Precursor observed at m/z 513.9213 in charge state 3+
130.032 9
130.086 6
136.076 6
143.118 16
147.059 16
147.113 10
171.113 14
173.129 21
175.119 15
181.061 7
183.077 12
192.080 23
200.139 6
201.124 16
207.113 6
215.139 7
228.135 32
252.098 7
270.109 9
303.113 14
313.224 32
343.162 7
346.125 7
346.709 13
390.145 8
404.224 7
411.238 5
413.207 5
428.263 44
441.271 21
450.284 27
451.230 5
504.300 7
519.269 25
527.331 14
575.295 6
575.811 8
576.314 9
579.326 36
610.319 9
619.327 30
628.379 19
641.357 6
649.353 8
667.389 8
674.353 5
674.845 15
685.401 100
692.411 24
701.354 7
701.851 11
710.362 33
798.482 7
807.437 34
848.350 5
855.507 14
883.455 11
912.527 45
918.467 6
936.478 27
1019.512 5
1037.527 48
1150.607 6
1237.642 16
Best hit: C[+71.0371]QSLTEDLEFRK
How sure: more likely than not, 75%
Precursor neutral mass: 1538.742 Da
Labelled peaks: y1 147.113, y3 450.284, y4 579.326, y5 692.411, y5++ 346.709, y6 807.437, y6++ 404.224, y7 936.478, y8 1037.527, y8++ 519.269, y9 1150.607, y9++ 575.811, y10 1237.642, y10++ 619.327, b2 303.113, b3 390.145, b7 848.350, y1-NH3 130.086, y7-H2O 918.467, y8-H2O 1019.512, y10-H2O++ 610.319, y11-H2O++ 674.353, y11-NH3++ 674.845, a1 147.059, int TED 346.125, y9++ 13C 576.314

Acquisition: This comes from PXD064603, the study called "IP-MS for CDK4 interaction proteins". Sample species: Homo sapiens. Sample details: strain: HEK-293T; material: cells; genotype: Flag-CDK4 overexpression; treatment: anti-Flag immunoprecipitation; time: 48 h after transfection; extract: Flag M2-agarose pull-down, SDS-PAGE. Enzyme: trypsin. Mass spectrometer Orbitrap Fusion Lumos, fragmentation HCD.